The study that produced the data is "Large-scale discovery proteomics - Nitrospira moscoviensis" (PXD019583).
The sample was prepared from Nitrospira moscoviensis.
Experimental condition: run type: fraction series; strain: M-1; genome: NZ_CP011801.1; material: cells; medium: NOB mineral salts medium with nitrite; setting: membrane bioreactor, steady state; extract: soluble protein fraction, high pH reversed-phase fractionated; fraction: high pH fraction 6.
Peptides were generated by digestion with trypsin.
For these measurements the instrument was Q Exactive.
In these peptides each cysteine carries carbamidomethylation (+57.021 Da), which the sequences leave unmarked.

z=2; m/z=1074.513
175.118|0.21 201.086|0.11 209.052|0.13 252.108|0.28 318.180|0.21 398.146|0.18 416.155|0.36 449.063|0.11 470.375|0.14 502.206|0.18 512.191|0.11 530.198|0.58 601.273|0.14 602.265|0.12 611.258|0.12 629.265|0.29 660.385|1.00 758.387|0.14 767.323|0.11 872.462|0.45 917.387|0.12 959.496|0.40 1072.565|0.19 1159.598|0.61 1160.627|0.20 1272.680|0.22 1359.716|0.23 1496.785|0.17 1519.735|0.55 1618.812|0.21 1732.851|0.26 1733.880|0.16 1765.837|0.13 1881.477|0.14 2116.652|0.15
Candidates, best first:
#1 YDHNVCSLSLSPDGLMLAR (secure)
Mods: only the fixed ones; Elemental formula: C91H146N26O30S2; Cleavages seen: 11 of 18; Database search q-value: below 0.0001; Protein: Uncharacterized protein (NITMOv2_3628, A0A0K2GGD6); Position in protein: 131-149; Observed mass: 2147.011 Da; Residues the ladder does not order: Y1-H3, P12-D13, G14-A18
Explained peaks: 175.118 is y1, 660.385 is y6, 872.462 is y8, 959.496 is y9, 1072.565 is y10, 1159.598 is y11, 1272.680 is y12, 1359.716 is y13, 1519.735 is y14, 1618.812 is y15, 1732.851 is y16, 416.155 is b3, 530.198 is b4, 629.265 is b5, 758.387 is y7-17, 398.146 is b3-18, 512.191 is b4-18, 611.258 is b5-18, 252.108 is int(HN)